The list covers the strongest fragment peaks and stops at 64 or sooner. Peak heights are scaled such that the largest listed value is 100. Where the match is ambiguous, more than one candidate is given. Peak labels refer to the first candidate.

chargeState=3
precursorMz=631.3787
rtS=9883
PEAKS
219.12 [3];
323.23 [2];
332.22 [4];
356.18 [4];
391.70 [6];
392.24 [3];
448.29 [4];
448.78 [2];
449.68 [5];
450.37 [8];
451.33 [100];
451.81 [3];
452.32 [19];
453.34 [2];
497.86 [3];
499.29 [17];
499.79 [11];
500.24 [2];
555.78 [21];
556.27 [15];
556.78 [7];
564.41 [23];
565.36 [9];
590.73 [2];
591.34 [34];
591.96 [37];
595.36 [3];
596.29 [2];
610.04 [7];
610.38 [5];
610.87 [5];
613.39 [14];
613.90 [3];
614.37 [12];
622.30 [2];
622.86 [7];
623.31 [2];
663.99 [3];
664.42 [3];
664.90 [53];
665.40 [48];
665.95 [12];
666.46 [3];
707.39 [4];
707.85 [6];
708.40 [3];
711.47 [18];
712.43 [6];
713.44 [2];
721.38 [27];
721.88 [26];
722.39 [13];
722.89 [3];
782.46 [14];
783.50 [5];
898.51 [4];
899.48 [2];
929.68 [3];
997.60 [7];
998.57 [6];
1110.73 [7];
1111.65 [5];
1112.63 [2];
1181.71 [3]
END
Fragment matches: 448.29 is y5++, 451.33 is y1+, 497.86 is y6++, 499.29 is b6++, 555.78 is b7++, 564.41 is y2+, 565.36 is y2+ M+1, 591.34 is b8++, 664.90 is b9++, 711.47 is y3+, 712.43 is y3+ M+1, 721.88 is b10++, 782.46 is y4+, 783.50 is y4+ M+1, 898.51 is b5+, 899.48 is b5+ M+1, 997.60 is b6+, 1110.73 is b7+, 1111.65 is b7+ M+1, 1181.71 is b8+
Candidate peptides:
  (+304.21)-FAFVEVIAM(+15.99)IK(+304.21) [0.99]
Calculated mass: 1891.1138 Da
Error: +0.2 ppm
Share of listed intensity explained: 52%
Backbone bonds with an ion: 6 of 10
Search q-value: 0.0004
Protein match: Cytoplasmic FMR1-interacting protein 2 (CYFIP2, Q96F07)
Protein positions: 448-458
Protein's organism: Homo sapiens
Precursor neutral mass: 1891.114 Da

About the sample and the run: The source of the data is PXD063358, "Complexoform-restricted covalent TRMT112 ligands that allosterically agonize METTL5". In terms of species, the sample is from Homo sapiens. Sample details: strain: Ramos; material: cells; extract: streptavidin enrichment of probe-labelled proteins (protein-directed ABPP); method: TMT multiplex, MS3, Orbitrap; multiplexed conditions: DMSO or competitors FWG-1A, FWG-1B, FWG-2A, FWG-2B (50 µM, 3 h) followed by alkyne probes FWG-3A, FWG-3B, FWG-4A, FWG-4B (10 µM, 1 h); fraction: 01. Peptides were produced with trypsin as the protease. For these spectra the fragmentation method was CID. Fragment tolerance: 0.5 m/z.